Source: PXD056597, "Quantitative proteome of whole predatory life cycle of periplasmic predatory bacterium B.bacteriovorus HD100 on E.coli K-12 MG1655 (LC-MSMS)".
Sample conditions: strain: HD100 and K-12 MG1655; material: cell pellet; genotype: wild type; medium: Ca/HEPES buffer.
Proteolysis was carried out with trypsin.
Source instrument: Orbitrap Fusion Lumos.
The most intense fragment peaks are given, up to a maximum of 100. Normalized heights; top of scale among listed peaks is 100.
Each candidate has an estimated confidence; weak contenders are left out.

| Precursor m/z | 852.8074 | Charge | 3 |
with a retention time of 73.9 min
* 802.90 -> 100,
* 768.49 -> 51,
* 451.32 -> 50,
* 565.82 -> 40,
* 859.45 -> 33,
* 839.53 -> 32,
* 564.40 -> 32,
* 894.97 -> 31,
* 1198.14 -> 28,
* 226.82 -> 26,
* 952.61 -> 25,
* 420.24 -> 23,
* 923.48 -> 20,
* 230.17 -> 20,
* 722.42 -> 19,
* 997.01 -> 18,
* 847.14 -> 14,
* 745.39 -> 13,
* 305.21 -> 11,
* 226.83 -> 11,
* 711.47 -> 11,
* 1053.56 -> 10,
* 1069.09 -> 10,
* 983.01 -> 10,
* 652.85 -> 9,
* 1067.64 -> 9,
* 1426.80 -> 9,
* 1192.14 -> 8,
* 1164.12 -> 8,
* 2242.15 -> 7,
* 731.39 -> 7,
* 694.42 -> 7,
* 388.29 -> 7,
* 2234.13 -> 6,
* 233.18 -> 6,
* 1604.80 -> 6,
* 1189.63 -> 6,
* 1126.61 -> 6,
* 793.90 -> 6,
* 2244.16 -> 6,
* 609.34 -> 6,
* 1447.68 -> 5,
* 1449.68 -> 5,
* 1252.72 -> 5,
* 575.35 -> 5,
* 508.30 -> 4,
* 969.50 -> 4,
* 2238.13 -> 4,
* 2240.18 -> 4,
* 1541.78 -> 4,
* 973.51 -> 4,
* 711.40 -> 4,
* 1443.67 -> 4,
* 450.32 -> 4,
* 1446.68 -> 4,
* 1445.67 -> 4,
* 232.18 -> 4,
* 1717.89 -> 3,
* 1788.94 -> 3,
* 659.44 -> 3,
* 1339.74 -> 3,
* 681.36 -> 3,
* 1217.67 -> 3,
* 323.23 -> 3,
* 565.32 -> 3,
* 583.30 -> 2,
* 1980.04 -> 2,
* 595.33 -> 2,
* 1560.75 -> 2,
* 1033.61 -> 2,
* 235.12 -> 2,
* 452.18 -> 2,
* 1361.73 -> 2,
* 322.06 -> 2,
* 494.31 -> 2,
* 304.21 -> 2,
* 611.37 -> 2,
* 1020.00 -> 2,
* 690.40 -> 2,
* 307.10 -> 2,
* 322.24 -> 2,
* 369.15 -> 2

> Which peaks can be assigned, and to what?
y1 +K[TMTpro]: 451.32
y2 +L: 564.40
y3 +F: 711.47
y4 +G: 768.49
y5 +A: 839.53
y6 +L: 952.61
y7 +D: 1067.64
y9 +GQ: 1252.72
y10 +S: 1339.74
y11 +S: 1426.80
y14(2+) +YK[TMTpro]D: 1069.09
b1 +[TMTpro]-D: 420.24
b2 +Y: 583.30
b3(2+) +K[TMTpro]: 508.30
b4(2+) +D: 565.82
b5 +S: 1217.67
b5(2+): 609.34
b6(2+) +S: 652.85
b7 +G: 1361.73
b7(2+): 681.36
b8(2+) +Q: 745.39
b9 +D: 1604.80
b9(2+): 802.90
b10 +L: 1717.89
b10(2+): 859.45
b11 +A: 1788.94
b11(2+): 894.97
b12(2+) +G: 923.48
b13(2+) +F: 997.01
b14(2+) +L: 1053.56
b9-H2O(2+): 793.90
p-NH3(3+): 847.14
internal-YK[TMTpro]D: 711.40
intact tag: 305.21

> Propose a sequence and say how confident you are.
- [TMTpro]-DYK[TMTpro]DSSGQDLAGFLK[TMTpro], 99%

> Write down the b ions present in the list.
b1, b2, b3, b4, b5, b6, b7, b8, b9, b10, b11, b12, b13 and b14.

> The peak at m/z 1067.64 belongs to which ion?
Assignment for m/z 1067.64: y7, i.e. the last 7 residues (DLAGFLK), charge 1+.

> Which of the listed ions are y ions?
y1, y2, y3, y4, y5, y6, y7, y9, y10, y11 and y14.